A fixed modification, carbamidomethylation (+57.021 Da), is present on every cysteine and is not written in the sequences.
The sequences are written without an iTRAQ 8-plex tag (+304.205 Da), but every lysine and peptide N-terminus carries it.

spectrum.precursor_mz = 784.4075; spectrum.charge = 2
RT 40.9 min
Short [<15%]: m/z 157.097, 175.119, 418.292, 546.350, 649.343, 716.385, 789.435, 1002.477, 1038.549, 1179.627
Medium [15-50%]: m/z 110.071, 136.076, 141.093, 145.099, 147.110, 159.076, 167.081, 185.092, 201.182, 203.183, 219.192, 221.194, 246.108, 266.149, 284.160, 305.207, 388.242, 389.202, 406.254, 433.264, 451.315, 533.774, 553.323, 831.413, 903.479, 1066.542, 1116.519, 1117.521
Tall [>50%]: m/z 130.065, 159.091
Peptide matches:
1. QLQDNYIPSVS | 90%
Molecular formula: C62[13C]7H110N17[15N]O23
Calculated monoisotopic mass: 1566.8196 Da
Share of listed intensity explained: 21%
Cleavages seen: 6 of 10
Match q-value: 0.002
Observed mass: 1566.800 Da
Peptide ends: one end was not made by the enzyme
Peak assignments: 389.202 y4, 1066.542 b6, 136.076 Imm-Y, 903.479 b5, 433.264 b1, 1038.549 a6, 1179.627 b7, 546.350 b2, 789.435 b4

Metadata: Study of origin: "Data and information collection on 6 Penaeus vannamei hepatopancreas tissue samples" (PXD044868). Species: Penaeus vannamei. Conditions of this sample: material: hepatopancreas; treatment: white spot syndrome virus infection; time: 12 h post infection. Proteins were subjected to digestion with trypsin. Acquired on Q Exactive HF.